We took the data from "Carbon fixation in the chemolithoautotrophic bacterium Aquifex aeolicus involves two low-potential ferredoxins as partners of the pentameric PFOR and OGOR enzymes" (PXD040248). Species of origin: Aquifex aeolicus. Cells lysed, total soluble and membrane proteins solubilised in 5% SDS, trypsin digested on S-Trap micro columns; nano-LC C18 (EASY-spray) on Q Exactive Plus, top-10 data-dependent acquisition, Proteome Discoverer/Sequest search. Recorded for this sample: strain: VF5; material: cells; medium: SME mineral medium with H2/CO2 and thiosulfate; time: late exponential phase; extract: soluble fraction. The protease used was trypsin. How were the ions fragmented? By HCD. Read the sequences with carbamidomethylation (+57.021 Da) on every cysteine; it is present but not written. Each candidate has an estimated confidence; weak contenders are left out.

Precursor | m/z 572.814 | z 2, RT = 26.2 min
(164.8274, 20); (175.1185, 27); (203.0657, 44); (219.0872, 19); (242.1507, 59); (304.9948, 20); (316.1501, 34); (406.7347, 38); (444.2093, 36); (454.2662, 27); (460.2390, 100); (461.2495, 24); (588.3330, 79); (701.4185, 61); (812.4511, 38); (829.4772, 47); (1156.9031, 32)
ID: SDLQIKPSEK
Assignment confidence: 99%
Mods: none
Bonds covered: 5 of 9
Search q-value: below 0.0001
Precursor neutral mass: 1143.613 Da
Residues whose order the peaks leave open: S1-D2, P7-K10
Interpreted peaks:
ion	m/z
y4+	460.2390
y5+ +K	588.3330
y6+ +I	701.4185
y7+ +Q	829.4772
b2+ +SD	203.0657
b3+ +L	316.1501
b4+ +Q	444.2093
y7-NH3+	812.4511
internal LQ	242.1507